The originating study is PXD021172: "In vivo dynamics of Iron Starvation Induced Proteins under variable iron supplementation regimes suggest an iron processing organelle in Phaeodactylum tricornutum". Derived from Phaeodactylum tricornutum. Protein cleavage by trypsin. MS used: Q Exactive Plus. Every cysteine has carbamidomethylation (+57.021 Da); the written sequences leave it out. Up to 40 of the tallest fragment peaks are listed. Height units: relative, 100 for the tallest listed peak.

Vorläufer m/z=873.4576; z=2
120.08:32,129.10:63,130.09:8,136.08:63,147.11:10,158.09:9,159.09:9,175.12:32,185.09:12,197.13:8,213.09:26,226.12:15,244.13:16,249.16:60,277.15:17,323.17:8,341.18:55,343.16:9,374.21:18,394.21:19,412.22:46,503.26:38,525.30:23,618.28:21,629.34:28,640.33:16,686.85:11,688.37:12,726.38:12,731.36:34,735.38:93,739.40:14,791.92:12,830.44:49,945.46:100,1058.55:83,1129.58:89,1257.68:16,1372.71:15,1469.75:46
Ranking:
#1 YLPDKAIDVLDEAGAR: secure
Formula: C77H124N20O26
Calculated mass: 1744.8996 Da
Mass error: +0.6 ppm
Cleavages seen: 13 of 15
Species: Phaeodactylum tricornutum
Precursor neutral mass: 1744.901 Da
Order taken from the database: A13-A15
Fragment assignments:
175.12,y1
503.26,y5
618.28,y6
731.36,y7
830.44,y8
945.46,y9
1058.55,y10
1129.58,y11
1257.68,y12
629.34,y12++
1469.75,y14
735.38,y14++
791.92,y15++
277.15,b2
374.21,b3
688.37,b6
1372.71,b12
686.85,b12++
158.09,y1-NH3
726.38,y14-H2O++
249.16,a2
185.09,internal PD-CO
213.09,internal PD
244.13,internal DK
341.18,internal PDK
412.22,internal PDKA
525.30,internal PDKAI
640.33,internal PDKAID
136.08,immonium Y